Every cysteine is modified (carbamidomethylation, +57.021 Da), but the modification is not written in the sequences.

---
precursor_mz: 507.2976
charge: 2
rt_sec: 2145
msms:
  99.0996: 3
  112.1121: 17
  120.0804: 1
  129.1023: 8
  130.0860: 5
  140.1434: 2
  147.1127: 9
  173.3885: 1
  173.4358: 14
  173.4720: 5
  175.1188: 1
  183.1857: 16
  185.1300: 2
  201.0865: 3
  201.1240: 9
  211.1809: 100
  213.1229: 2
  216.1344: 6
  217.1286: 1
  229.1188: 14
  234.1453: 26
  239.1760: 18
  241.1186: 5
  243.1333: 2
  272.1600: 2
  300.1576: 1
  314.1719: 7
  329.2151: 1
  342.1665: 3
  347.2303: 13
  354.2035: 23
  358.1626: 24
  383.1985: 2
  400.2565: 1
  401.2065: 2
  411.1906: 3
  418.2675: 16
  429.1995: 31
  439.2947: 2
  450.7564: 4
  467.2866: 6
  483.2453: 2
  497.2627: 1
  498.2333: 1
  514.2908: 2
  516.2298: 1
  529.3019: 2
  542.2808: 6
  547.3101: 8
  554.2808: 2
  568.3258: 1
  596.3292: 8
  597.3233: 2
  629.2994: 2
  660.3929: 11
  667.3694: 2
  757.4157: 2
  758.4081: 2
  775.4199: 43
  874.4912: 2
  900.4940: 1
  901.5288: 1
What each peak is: 211.1809 -> a_2, 775.4199 -> y_7, 429.1995 -> DLEA internal, 234.1453 -> y_2, 358.1626 -> DLE internal, 354.2035 -> b_3, 239.1760 -> b_2, 112.1121 -> a_1, 418.2675 -> y_4, 229.1188 -> DL internal, 347.2303 -> y_3, 660.3929 -> y_6, 147.1127 -> y_1, 201.1240 -> y_4-NH3(2+), 547.3101 -> y_5, 129.1023 -> y_1-H2O, 596.3292 -> b_5, 314.1719 -> LEA internal, 216.1344 -> y_2-H2O, 467.2866 -> b_4, 130.0860 -> y_1-NH3, 201.0865 -> EA internal, 272.1600 -> ALS internal, 667.3694 -> b_6, 529.3019 -> y_5-H2O, 243.1333 -> LE internal, 874.4912 -> y_8, 757.4157 -> y_7-H2O, 439.2947 -> a_4, 401.2065 -> EALS internal, 185.1300 -> AL internal, 329.2151 -> y_3-H2O, 400.2565 -> y_4-H2O
Hits:
  (+26.02)-IVDLEALSK, high, 85%
Modifications: an acetaldehyde adduct on the N-terminus
Error: +0.2 ppm
Protein match: L-methionine gamma-lyase (FN1419, Q8RDT4)
Protein positions: 163-171
Observed mass: 1012.581 Da
Residues the ladder does not order: none

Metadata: Origin (species): Fusobacterium nucleatum subsp. nucleatum ATCC 23726. Experimental condition: strain: ATCC 23726. The digesting enzyme was trypsin. Note that the data were acquired on Orbitrap Fusion with HCD fragmentation.